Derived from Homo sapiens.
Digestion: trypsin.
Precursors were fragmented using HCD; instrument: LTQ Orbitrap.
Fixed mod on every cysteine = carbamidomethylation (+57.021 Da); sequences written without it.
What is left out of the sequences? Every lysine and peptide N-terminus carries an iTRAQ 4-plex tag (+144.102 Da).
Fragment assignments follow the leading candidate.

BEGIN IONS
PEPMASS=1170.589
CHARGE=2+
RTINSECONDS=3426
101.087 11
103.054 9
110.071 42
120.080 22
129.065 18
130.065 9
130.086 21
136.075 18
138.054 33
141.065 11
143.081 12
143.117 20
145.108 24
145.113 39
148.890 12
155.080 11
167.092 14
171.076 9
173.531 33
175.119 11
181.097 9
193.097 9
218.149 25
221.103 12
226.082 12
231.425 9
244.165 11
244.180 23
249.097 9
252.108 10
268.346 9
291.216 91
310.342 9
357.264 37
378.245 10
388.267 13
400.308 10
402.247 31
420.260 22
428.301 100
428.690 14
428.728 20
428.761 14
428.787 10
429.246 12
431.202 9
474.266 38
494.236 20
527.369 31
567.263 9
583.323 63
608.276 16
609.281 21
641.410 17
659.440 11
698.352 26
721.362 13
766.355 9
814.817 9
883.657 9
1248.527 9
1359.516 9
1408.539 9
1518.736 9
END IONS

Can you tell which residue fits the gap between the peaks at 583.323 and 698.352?
The step is 115.029; aspartate (D) has residue mass 115.027 and matches it.

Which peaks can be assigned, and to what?
291.216 y1 +K, 420.260 y2 +E, 583.323 y3 +Y, 698.352 y4 +D, 244.180 b1 +V, 357.264 b2 +L, 428.301 b3 +A, 527.369 b4 +V, 641.410 b5 +N, 402.247 y2-H2O, 400.308 a3, 136.075 Imm-Y

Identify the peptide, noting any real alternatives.
VLAVNQENEQLMEDYEK
Estimated probability: 99%
Alternatives: none in contention

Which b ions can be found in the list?
b1, b2, b3, b4 and b5.

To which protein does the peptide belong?
Alpha-actinin-1 (ACTN1, P12814), residues 265 to 281.

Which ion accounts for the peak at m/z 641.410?
m/z 641.410 is identified as b5, representing the first 5 residues (VLAVN), charge 1+.

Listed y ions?
y1, y2, y3 and y4.